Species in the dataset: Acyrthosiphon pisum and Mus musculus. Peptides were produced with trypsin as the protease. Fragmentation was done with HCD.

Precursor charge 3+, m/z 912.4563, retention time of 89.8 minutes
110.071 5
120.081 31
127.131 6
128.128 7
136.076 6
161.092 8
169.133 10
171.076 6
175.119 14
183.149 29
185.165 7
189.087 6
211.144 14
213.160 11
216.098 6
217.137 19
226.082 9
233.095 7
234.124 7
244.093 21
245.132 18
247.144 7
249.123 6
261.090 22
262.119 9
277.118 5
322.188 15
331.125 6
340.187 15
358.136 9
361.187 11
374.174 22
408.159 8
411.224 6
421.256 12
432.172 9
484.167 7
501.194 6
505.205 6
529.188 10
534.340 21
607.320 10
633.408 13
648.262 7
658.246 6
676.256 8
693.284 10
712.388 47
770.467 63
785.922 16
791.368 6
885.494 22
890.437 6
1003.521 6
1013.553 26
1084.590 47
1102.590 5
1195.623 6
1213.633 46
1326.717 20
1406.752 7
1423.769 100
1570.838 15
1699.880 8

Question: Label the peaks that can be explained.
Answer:
ion	m/z
imm H	110.071
imm F	120.081
a2	161.092
b2-H2O	171.076
y1	175.119
PI-CO internal	183.149
VL-CO internal	185.165
b2	189.087
PI internal	211.144
VL internal	213.160
NE-CO internal	216.098
LM-CO internal	217.137
NE-H2O internal	226.082
ME-CO internal	233.095
NF-CO internal	234.124
NE internal	244.093
LM internal	245.132
FV internal	247.144
EF-CO internal	249.123
ME internal	261.090
NF internal	262.119
EF internal	277.118
y2	322.188
SNE internal	331.125
PIE internal	340.187
NEN internal	358.136
NFV internal	361.187
LME internal	374.174
MEF internal	408.159
PIEA internal	411.224
y3	421.256
b4	432.172
NENF internal	505.205
b5-NH3	529.188
y4	534.340
y10^2+	607.320
y5	633.408
b6-NH3	676.256
b6	693.284
y12^2+	712.388
y6	770.467
y13^2+	785.922
y7	885.494
y8	1013.553
y9	1084.590
y10-H2O	1195.623
y10	1213.633
y11	1326.717
y12-NH3	1406.752
y12	1423.769
y13	1570.838
y14	1699.880

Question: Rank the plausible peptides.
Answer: TSNENFVLMEFPIEAQDHVLVFR, very strong

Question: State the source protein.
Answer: Platelet endothelial cell adhesion molecule (Pecam1, Q08481, Mus musculus), residues 172 to 194.

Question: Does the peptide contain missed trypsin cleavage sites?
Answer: None.

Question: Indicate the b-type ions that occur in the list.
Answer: b2, b4 and b6.